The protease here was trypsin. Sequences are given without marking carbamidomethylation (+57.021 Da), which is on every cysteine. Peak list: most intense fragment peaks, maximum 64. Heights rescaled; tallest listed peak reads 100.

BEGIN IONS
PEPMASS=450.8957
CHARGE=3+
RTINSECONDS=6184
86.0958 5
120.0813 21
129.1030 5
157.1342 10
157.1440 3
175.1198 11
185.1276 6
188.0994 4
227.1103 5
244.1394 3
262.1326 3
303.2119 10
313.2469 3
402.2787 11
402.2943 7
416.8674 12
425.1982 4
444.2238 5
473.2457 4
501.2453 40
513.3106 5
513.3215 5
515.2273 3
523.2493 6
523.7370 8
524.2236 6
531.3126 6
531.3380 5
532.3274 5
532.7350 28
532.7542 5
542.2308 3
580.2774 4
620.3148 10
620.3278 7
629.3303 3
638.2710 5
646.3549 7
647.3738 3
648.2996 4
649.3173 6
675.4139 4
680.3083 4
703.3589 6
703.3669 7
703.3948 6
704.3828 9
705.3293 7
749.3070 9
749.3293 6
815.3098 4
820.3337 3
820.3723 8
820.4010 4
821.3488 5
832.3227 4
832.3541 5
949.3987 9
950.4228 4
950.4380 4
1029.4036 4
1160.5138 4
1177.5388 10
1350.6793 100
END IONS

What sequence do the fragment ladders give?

For the precursor at m/z 450.8957 in charge state 3+, the neutral mass is 1349.665 Da.

y ladder, starting at 19.018 for water plus a proton, read from the C-terminus:
y1 175.1198: +156.1020 = R
y2 303.2119: +128.0921 = K
y3 402.2787: +99.0668 = V
y5 646.3549: +244.0762 = a gap that could be D + E, or M(+15.99) + P
y6 703.3669: +57.0120 = G
Final y -> MH+: 647.31 = a gap that this step does not resolve

b-ion ladder, read starting at the N-terminus, from a single proton (1.007):
b2 244.1394: +243.1321 = a gap that could be D + K, or R + S
b4 444.2238: +200.0844 = a gap that could be A + E
b5 501.2453: +57.0215 = G
b6 648.2996: +147.0543 = F
b7 705.3293: +57.0297 = G
b8 820.3723: +115.0430 = D
b9 949.3987: +129.0264 = E
MH+ - H2O - last b ion: 383.26 = a gap that this step does not resolve

Result: [243.1321][200.0844]GFGDEVKR, incomplete where a mass is shown.

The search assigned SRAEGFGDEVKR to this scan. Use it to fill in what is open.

Gap 243.1321 -> SR (243.133)
Gap 200.0844 -> AE (200.080)
The whole peptide comes to 1349.669 Da, against 1349.665 measured.

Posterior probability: 99%
Labelled peaks: immonium F = 120.0813, y1 = 175.1198, b2-NH3 = 227.1103, b2 = 244.1394, y2 = 303.2119, y3 = 402.2787, b4 = 444.2238, a5 = 473.2457, b5 = 501.2453, y4-H2O = 513.3106, b11-NH3(2+) = 580.2774, a6 = 620.3148, y5-NH3 = 629.3303, y5 = 646.3549, b6 = 648.2996, y6 = 703.3669, b7 = 705.3293, b8 = 820.3723, b9 = 949.3987, precursor = 1350.6793